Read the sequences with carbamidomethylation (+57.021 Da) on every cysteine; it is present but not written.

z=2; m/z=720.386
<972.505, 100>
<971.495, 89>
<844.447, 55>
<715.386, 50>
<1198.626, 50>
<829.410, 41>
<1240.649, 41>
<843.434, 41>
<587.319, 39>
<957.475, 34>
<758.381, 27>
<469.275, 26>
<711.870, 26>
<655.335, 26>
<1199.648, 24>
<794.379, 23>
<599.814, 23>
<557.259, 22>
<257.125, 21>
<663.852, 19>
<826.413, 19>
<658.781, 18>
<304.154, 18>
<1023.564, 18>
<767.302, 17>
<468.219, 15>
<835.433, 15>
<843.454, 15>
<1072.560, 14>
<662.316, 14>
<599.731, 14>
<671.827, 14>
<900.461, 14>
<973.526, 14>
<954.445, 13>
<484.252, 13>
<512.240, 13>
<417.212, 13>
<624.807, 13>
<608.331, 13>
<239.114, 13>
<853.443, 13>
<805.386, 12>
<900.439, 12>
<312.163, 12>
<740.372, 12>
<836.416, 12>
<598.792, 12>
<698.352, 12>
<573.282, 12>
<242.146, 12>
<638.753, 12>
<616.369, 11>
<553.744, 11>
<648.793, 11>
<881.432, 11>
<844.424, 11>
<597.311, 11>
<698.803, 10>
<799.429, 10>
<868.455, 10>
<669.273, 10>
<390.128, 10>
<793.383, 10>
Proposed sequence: IQQVQQQAVQNR, high, 99%
Mods: none; Backbone bonds with an ion: 7 of 11; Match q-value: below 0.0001; Protein's organism: Homo sapiens; Order taken from the database: Q3-V4, A8-V9, Q10-R12
Ion assignments:
417.212  y3
587.319  y5
715.386  y6
843.434  y7
971.495  y8
1198.626  y10
599.814  y10++
663.852  y11++
242.146  b2
469.275  b4
853.443  b7
1023.564  b9
698.352  y6-NH3
826.413  y7-NH3
655.335  y11-NH3++
835.433  b7-H2O
836.416  b7-NH3
711.870  p-NH3++
484.252  QQVQ internal
972.505  y8 isotope

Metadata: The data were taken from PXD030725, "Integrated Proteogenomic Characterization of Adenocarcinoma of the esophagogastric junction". Sampled organism(s): Homo sapiens. Proteolysis was carried out with trypsin. Instrument for these spectra: autoflex.